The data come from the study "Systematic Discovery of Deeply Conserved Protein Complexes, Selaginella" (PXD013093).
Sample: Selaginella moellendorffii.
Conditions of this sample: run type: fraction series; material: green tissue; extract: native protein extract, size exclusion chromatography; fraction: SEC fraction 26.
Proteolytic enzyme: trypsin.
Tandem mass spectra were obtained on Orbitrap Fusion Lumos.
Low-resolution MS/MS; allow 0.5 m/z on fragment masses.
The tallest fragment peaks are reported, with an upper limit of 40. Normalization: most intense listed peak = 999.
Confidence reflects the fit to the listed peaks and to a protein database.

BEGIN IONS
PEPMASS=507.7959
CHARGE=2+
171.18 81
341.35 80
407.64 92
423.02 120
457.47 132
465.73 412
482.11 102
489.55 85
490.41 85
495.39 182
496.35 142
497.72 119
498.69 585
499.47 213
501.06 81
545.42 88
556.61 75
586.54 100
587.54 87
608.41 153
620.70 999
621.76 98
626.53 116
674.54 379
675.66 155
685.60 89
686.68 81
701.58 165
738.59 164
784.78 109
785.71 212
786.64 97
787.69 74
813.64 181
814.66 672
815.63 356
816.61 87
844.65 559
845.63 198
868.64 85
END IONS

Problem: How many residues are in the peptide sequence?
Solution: 10 amino acid residues.

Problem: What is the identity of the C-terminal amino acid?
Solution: K = lysine.

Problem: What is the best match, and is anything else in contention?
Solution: GLGLEEVGIK - high

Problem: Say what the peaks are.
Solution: 171.18 b2; 341.35 b4; 423.02 y8^2; 498.69 precursor-18^2; 545.42 y5; 674.54 y6; 675.66 y6 13C; 844.65 y8; 845.63 y8 13C; 868.64 b9

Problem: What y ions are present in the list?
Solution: y5, y6 and y8.

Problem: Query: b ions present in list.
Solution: b2, b4 and b9.

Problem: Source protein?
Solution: Dihydrolipoyl dehydrogenase (SELMODRAFT_270051, D8TCV6), residues 323 to 332.

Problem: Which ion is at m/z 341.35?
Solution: m/z 341.35, ion b4, the first 4 residues (GLGL), charge 1+.